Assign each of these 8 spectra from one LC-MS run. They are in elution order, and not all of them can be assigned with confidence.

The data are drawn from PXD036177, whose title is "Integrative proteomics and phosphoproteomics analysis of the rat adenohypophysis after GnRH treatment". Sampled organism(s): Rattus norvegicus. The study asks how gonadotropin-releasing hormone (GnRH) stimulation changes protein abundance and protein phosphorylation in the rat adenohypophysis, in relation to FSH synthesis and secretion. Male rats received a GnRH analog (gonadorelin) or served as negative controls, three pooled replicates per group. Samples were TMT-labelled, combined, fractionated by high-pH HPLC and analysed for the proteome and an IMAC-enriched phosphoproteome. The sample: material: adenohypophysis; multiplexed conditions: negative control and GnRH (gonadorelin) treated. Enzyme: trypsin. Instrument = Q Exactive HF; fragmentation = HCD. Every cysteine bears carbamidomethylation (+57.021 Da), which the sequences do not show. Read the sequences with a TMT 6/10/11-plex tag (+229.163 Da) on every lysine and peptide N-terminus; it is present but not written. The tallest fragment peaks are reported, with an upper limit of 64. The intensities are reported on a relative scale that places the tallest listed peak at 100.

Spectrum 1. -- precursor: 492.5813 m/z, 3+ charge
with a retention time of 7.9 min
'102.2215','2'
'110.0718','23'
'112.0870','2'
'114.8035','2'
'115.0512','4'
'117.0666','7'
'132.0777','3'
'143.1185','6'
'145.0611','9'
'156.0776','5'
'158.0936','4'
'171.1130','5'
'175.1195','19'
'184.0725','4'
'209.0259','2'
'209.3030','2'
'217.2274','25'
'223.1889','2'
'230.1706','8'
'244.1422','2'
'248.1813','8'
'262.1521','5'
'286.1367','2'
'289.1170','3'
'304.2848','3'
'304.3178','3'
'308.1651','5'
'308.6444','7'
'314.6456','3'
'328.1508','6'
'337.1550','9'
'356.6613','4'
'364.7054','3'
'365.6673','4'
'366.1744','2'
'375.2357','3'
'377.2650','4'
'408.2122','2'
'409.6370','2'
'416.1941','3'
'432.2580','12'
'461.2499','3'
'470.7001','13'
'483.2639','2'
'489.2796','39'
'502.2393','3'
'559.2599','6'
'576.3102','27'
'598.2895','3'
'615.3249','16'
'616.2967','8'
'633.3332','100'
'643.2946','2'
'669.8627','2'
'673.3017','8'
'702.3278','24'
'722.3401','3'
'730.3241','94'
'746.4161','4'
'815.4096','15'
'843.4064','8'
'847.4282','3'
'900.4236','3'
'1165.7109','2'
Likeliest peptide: no peptide assigned

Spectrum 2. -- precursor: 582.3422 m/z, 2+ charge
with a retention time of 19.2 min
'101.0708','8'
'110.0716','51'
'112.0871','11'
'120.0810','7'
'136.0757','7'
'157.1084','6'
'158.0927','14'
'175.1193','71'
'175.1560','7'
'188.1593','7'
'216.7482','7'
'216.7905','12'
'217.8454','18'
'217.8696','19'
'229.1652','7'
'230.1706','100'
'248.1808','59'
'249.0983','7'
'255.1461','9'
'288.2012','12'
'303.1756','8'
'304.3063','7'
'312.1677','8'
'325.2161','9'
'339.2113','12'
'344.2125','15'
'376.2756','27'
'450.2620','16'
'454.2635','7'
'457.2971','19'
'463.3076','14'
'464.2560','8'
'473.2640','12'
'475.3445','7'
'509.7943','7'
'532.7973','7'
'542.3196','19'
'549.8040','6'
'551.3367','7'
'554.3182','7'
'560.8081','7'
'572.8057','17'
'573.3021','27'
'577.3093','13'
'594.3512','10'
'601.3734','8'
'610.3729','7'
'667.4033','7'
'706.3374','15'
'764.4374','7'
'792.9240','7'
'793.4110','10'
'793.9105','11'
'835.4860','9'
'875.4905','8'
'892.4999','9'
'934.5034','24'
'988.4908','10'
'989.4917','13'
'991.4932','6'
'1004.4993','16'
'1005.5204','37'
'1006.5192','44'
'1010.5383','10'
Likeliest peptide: unassigned

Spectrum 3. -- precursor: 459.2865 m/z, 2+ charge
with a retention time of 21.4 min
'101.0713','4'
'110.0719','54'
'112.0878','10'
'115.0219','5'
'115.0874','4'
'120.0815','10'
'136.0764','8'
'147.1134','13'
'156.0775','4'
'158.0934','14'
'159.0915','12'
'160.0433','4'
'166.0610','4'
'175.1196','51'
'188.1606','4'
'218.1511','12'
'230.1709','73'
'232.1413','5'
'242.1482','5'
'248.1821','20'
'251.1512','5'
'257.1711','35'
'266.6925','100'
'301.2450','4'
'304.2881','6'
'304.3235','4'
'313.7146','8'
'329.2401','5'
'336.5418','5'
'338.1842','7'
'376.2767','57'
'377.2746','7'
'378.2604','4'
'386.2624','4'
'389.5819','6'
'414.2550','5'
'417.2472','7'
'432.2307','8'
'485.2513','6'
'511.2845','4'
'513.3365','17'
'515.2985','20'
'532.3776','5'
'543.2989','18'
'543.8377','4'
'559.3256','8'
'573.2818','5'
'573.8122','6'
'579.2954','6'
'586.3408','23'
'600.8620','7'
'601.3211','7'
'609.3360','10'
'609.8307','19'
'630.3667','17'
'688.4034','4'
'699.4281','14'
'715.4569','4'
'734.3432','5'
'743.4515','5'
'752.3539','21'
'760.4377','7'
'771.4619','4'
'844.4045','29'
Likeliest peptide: no peptide assigned

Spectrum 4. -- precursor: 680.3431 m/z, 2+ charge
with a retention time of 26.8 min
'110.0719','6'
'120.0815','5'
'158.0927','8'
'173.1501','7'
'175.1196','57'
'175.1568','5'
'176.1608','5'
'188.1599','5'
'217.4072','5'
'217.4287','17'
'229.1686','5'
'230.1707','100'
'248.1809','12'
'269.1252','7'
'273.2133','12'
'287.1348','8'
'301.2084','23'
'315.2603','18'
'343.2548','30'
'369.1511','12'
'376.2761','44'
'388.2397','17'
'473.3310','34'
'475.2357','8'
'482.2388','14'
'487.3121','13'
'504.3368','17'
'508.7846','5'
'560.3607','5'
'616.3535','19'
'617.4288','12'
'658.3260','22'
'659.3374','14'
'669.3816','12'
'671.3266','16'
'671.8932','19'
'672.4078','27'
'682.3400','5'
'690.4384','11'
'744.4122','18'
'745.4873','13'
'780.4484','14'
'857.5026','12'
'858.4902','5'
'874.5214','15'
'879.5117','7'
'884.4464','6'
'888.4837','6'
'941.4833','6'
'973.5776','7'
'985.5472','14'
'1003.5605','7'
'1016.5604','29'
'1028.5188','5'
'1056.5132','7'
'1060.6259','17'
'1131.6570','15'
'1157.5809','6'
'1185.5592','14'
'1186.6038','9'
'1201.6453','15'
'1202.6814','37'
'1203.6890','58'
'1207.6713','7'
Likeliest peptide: unknown
Some peaks fit a peptide that may have been co-isolated: ASVEQLQK, charge 2, m/z 680.92; its peaks: y1 376.28, b2 388.24, y2 504.34, b4 616.35, b5 744.41, y5 874.52, b7 985.55, y7 1060.63

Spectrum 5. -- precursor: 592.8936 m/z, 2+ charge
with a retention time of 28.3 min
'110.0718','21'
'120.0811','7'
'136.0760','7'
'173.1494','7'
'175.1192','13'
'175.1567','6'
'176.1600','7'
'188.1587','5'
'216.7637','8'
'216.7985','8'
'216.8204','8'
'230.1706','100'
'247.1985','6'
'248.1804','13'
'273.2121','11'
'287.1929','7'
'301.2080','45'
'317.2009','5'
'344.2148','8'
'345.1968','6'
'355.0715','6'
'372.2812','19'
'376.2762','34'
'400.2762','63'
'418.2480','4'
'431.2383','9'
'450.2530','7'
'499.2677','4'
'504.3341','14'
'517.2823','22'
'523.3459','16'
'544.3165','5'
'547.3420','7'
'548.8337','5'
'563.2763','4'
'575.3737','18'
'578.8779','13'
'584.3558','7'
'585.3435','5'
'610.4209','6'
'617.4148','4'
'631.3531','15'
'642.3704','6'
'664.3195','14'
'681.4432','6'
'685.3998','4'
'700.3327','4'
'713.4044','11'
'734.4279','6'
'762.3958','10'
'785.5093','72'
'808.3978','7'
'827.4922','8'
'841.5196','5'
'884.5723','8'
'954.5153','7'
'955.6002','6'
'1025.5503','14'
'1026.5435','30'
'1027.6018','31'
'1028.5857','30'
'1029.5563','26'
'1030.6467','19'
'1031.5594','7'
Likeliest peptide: GLAPLQK
Assignment confidence: 35%
Alternatives: anything else 65%
Ions assigned:
376.28 → y1
504.33 → y2
617.41 → y3
785.51 → y5
287.19 → b1
400.28 → b2
681.44 → b5
372.28 → a2
230.17 → cleaved tag
Likely also present: GETPVNSTMSIGQAR, charge 3, m/z 592.98; its peaks: y1 175.12, y4 431.24, b3 517.28, y5 544.32, y6 631.35, b5 713.40, y7 762.40

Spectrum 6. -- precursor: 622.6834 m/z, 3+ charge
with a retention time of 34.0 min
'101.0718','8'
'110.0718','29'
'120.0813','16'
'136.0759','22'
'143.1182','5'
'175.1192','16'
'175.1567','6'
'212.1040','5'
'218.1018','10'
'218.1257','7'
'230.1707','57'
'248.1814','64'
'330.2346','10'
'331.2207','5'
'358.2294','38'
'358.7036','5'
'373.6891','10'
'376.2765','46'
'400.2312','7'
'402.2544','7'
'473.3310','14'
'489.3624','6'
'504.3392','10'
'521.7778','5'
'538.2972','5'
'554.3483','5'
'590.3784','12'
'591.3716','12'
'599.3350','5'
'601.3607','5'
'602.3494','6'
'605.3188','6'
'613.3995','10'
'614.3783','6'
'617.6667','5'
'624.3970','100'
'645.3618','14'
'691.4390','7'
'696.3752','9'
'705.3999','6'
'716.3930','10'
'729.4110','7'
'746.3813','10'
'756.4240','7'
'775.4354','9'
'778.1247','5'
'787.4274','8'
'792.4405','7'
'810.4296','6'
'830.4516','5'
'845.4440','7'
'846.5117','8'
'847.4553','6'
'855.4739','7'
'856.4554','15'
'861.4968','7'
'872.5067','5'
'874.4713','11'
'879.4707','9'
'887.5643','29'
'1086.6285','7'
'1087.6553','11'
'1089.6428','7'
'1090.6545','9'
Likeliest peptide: MLGNAASLSSNSQK
Assignment confidence: 90%
Modifications: only the fixed ones | Calculated mass: 1865.0082 Da
Ions assigned:
376.28 → y1
504.34 → y2
591.37 → y3
705.40 → y4
792.44 → y5
879.47 → y6
645.36 → b4
716.39 → b5
787.43 → b6
874.47 → b7
856.46 → b7-H2O
101.07 → Imm-Q
230.17 → cleaved tag
Likely also present: QPVMAIK, charge 2, m/z 622.90; its peaks: y2 489.36, b3 554.35, y4 691.44, b5 756.42, y6 887.56

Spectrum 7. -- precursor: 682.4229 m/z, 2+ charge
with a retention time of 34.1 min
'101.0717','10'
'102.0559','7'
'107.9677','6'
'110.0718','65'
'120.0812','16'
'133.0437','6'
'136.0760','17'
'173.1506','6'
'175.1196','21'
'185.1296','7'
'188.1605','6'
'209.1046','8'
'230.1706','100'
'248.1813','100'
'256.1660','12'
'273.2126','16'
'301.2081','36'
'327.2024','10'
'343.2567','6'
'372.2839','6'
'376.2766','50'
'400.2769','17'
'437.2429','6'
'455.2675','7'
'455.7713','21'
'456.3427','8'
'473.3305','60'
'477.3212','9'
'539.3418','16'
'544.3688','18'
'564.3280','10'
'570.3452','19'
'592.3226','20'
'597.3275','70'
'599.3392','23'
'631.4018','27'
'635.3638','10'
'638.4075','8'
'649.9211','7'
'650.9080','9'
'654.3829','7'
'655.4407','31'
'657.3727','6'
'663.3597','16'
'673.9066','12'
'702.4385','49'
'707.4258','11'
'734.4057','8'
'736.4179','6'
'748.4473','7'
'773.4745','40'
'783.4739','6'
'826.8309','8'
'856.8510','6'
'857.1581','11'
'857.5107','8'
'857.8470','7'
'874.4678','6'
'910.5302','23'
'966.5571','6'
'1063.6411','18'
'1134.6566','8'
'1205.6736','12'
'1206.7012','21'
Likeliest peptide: APTNIVYK
Assignment confidence: 45%
Alternatives: anything else 55%
Ions assigned:
376.28 → y1
539.34 → y2
638.41 → y3
1063.64 → y7
301.21 → b1
273.21 → a1
673.91 → precursor-NH3++
136.08 → Imm-Y
230.17 → cleaved tag

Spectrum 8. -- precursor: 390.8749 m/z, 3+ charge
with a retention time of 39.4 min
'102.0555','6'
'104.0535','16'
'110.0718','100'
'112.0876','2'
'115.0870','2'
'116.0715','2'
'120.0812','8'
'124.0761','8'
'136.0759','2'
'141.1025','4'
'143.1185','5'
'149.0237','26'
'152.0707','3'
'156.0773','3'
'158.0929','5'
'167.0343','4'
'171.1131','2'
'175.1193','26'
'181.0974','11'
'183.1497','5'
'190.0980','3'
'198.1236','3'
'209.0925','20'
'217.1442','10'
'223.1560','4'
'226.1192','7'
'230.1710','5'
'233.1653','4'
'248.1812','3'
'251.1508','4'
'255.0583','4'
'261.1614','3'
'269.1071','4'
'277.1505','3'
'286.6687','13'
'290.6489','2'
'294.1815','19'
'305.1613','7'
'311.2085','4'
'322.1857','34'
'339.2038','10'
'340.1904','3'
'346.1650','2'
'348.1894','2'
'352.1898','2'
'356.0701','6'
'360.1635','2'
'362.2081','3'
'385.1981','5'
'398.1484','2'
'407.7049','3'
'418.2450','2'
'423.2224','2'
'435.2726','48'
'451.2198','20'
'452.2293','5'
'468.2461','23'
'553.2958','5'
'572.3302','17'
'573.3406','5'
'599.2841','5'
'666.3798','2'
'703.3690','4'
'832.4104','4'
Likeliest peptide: unidentified